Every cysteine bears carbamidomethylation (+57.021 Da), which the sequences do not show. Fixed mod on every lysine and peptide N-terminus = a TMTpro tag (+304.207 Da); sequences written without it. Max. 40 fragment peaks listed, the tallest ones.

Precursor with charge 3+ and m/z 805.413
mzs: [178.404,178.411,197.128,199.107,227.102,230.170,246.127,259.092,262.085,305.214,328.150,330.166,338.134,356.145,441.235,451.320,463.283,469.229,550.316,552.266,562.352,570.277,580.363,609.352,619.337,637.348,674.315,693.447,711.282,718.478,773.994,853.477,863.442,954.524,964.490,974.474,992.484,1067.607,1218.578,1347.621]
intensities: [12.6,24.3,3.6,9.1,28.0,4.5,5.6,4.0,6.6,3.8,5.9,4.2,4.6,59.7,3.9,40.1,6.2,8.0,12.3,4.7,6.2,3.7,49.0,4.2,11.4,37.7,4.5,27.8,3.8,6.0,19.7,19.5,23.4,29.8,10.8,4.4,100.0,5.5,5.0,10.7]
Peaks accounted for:
992.484,b7
356.145,PEE internal
580.363,y2
451.320,y1
637.348,b4
954.524,y5
227.102,PE internal
693.447,y3
863.442,b6
853.477,y4
550.316,b3
619.337,b4-H2O
964.490,a7
1347.621,b10
199.107,PE-CO internal
469.229,PEEI internal
262.085,TC internal
562.352,y2-H2O
463.283,b2
1067.607,y6
1218.578,b9
338.134,PEE-H2O internal
974.474,b7-H2O
609.352,a4
259.092,EE internal
305.214,intact tag
711.282,PEEPEE internal
570.277,PEEIT internal
First choice: SASSPEEPEEITCLEK (confidence 99%)
Mods: only the fixed ones
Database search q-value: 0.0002
Protein match: A-kinase anchor protein 12 (AKAP12, Q02952)
Species: Homo sapiens
Stretches of unproven order: S1-A2, P5-E6, P8-E9

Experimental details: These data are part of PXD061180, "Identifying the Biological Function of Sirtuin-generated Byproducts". Sample origin: Homo sapiens. Sample details: strain: HCT116; material: cell lysate; extract: soluble fraction after 48-58 °C heat gradient; multiplexed treatments: water control, O-acetyl-ADP-ribose, ADP-ribose, nicotinamide, NAD, AMP (1 mM each). Peptides were generated by digestion with trypsin. Spectra from Orbitrap Fusion Lumos, fragmentation method HCD.